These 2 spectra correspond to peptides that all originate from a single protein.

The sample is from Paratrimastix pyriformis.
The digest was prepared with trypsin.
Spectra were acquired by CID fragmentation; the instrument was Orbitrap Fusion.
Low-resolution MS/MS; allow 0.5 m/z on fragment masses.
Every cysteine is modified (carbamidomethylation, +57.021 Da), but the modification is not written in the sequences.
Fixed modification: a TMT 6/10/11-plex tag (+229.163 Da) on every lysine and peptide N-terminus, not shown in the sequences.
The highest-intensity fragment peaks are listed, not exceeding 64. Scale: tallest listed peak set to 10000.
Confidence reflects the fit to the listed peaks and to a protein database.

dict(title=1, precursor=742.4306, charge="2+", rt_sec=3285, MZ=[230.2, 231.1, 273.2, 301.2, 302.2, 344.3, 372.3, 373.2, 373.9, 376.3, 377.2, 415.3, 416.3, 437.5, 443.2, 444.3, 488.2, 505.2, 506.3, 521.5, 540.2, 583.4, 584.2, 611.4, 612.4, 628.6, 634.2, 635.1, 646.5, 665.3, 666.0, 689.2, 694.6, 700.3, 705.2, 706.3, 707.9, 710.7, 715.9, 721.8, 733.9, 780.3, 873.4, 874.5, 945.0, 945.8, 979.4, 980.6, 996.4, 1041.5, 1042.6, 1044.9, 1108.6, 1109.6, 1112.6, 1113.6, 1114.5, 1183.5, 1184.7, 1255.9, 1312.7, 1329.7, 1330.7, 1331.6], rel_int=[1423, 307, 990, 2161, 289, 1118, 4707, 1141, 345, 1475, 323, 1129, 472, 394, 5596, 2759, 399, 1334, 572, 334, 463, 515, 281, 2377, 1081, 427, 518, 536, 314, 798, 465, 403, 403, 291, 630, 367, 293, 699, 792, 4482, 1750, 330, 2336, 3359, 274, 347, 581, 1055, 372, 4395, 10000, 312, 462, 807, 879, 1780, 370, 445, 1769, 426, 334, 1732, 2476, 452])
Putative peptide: AAAPAPAAEEK
Estimated probability: 0.99
Other candidates: none
Fragment ions:
  273.2 a(1)
  301.2 b(1)
  344.3 a(2)
  372.3 b(2)
  373.2 b(2) M+1
  376.3 y(1)
  377.2 y(1) M+1
  415.3 a(3)
  443.2 b(3)
  488.2 y(2)-NH3
  505.2 y(2)
  506.3 y(2) M+1
  521.5 y(8)(2+)
  611.4 b(5)
  612.4 b(5) M+1
  634.2 y(3)
  873.4 y(6)
  1041.5 y(8)
  1108.6 b(10)
  1112.6 y(9)

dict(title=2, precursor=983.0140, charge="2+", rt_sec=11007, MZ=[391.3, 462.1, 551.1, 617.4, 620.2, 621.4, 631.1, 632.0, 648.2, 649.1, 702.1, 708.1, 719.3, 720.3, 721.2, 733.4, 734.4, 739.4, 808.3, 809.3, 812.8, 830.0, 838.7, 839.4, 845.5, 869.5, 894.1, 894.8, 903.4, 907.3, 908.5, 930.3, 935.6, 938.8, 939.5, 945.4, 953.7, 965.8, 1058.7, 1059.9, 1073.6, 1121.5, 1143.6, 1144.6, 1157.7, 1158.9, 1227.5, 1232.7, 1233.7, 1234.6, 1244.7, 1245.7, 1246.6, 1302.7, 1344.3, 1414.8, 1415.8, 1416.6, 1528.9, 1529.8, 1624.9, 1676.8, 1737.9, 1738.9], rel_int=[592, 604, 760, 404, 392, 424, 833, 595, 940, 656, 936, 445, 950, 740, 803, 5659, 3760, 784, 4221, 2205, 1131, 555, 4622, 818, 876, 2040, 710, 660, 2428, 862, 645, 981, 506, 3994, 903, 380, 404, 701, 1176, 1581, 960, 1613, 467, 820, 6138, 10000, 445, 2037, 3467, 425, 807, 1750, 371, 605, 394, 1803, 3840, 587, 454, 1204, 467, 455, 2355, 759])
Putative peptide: GFEGLPDLVSGLNFEAA
Estimated probability: 0.99
Other candidates: none
Fragment ions:
  551.1 y(5)
  620.2 b(4)
  721.2 y(7)
  733.4 b(5)
  808.3 y(8)
  809.3 y(8) M+1
  907.3 y(9)
  908.5 y(9) M+1
  945.4 b(7)
  1058.7 b(8)
  1157.7 b(9)
  1232.7 y(12)
  1244.7 b(10)
  1414.8 b(12)
  1528.9 b(13)

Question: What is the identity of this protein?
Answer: Nascent polypeptide-associated complex subunit beta (PAPYR_10044, A0ABQ8U6W8).

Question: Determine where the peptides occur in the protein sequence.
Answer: GFEGLPDLVSGLNFEAA (116-132), AAAPAPAAEEK (144-154).

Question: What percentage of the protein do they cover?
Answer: 28 out of 164 residues (17%).